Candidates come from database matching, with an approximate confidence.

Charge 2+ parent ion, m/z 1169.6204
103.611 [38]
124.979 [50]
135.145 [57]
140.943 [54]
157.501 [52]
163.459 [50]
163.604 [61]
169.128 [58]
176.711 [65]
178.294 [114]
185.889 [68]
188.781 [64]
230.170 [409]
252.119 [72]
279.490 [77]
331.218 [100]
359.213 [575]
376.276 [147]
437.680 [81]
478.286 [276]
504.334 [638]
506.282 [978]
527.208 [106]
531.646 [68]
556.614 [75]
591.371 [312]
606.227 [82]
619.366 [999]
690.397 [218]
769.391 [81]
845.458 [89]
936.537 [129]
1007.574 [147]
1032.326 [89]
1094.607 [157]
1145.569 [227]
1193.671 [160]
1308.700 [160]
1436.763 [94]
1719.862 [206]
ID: [TMT6plex]-EFLPEGQDVSAFVADQK[TMT6plex]
Confidence: 99%
Theoretical neutral mass: 2337.2258 Da; Matched intensity: 79%; Bonds covered: 13 of 16; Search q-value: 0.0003; Species: Canis lupus; Neutral mass: 2337.226 Da; Stretches of unproven order: P4-E5, F12-V13, A14-D15
Annotated peaks: 230.17 -> whole tag, 331.22 -> a1, 359.21 -> b1, 376.28 -> y1, 478.29 -> a2, 504.33 -> y2, 506.28 -> b2, 527.21 -> int PEGQD, 591.37 -> a3, 619.37 -> b3, 690.40 -> y4, 845.46 -> b5, 936.54 -> y6, 1007.57 -> y7, 1094.61 -> y8, 1145.57 -> b8, 1193.67 -> y9, 1308.70 -> y10, 1436.76 -> y11

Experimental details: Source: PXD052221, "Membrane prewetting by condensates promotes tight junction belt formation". The origin of the sample is Canis lupus familiaris. Conditions of this sample: strain: MDCK-II. The digestion used trypsin. Spectra were acquired on Orbitrap Fusion Lumos.